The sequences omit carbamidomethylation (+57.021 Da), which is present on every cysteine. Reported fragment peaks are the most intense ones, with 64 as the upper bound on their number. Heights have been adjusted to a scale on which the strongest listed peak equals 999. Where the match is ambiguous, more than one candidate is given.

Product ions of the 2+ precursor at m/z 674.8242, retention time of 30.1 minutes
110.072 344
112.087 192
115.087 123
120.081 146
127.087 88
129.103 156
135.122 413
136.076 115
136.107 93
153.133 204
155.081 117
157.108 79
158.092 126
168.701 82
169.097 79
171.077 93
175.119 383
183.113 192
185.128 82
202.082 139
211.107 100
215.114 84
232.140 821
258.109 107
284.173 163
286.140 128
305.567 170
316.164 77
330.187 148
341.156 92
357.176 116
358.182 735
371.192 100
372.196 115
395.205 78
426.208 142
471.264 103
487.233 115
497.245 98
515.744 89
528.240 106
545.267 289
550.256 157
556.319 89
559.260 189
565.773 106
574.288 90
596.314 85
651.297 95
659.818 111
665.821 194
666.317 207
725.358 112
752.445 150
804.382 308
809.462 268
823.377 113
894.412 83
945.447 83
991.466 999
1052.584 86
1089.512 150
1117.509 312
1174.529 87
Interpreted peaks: y1 = 175.119 | y2 = 232.140 | y5 = 545.267 | y7 = 823.377 | y8 = 894.412 | y9 = 991.466 | y10(2+) = 574.288 | b2 = 202.082 | b3 = 358.182 | b7 = 804.382 | b10 = 1117.509 | b10(2+) = 559.260 | b11 = 1174.529 | y1-H2O = 157.108 | y1-NH3 = 158.092 | y2-NH3 = 215.114 | y5-NH3 = 528.240 | y9-H2O(2+) = 487.233 | y10-NH3(2+) = 565.773 | b3-NH3 = 341.156 | b10-H2O(2+) = 550.256 | a3 = 330.187 | a10 = 1089.512 | precursor-H2O(2+) = 665.821 | precursor-NH3(2+) = 666.317 | internal PA = 169.097 | internal PAF = 316.164 | imm. R-NH3 = 112.087 | imm. F = 120.081
ID: SNRPAFMPSEGR [confident, 99%]
Modified residues: none
Theoretical neutral mass: 1347.6354 Da
Share of listed intensity explained: 59%
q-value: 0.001
Observed mass: 1347.634 Da

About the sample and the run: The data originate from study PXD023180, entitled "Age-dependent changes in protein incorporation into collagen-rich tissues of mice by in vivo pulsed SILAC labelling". The biological material was derived from Mus musculus. Experimental condition: treatment: pulsed SILAC heavy lysine diet. Peptides were generated by digestion with trypsin. Ion dissociation was performed by HCD.